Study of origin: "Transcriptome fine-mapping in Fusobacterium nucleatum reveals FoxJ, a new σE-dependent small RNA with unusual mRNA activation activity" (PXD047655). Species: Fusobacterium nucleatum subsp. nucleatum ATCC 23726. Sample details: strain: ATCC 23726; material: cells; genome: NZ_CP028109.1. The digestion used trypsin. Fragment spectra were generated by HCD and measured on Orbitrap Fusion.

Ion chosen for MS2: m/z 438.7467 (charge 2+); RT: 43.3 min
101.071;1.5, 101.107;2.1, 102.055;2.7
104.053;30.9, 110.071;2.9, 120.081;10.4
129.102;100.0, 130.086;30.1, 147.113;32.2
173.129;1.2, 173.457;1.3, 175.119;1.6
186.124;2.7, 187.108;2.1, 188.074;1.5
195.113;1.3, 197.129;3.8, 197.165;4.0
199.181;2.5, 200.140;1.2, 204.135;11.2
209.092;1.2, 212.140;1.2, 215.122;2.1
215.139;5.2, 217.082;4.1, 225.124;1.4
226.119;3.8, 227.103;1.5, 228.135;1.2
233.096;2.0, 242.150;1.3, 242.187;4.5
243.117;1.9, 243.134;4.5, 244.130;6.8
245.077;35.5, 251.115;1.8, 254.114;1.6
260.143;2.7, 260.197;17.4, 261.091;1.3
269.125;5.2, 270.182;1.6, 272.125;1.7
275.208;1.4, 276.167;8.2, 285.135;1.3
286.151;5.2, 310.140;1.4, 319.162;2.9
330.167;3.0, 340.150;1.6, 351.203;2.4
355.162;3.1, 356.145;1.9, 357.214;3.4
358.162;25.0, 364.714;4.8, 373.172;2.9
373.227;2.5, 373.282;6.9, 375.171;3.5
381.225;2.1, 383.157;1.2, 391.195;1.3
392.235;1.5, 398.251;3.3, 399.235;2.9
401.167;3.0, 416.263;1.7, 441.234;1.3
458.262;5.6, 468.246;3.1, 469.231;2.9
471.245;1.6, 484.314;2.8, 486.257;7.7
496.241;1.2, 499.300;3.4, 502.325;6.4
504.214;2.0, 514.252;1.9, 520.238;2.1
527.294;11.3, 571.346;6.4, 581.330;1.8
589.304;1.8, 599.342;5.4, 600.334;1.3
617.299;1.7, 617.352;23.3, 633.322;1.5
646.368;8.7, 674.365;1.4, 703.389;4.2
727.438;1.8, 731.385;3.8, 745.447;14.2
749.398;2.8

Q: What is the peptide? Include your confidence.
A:
- MKDELLK	99%

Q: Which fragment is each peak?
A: 101.11 = imm. K; 102.06 = imm. E; 104.05 = imm. M; 129.10 = y1-H2O+; 130.09 = y1-NH3+; 147.11 = y1+; 242.19 = y2-H2O+; 243.12 = b2-NH3+; 260.14 = b2+; 260.20 = y2+; 340.15 = int(DEL-H2O); 355.16 = int(KDE-H2O); 358.16 = int(DEL); 364.71 = y6-NH3++; 373.17 = int(KDE); 373.23 = y6++; 373.28 = y3+; 375.17 = b3+; 471.25 = int(DELL); 484.31 = y4-H2O+; 486.26 = int(KDEL); 502.33 = y4+; 504.21 = b4+; 589.30 = a5+; 599.34 = y5-H2O+; 617.30 = b5+; 617.35 = y5+; 727.44 = y6-H2O+; 745.45 = y6+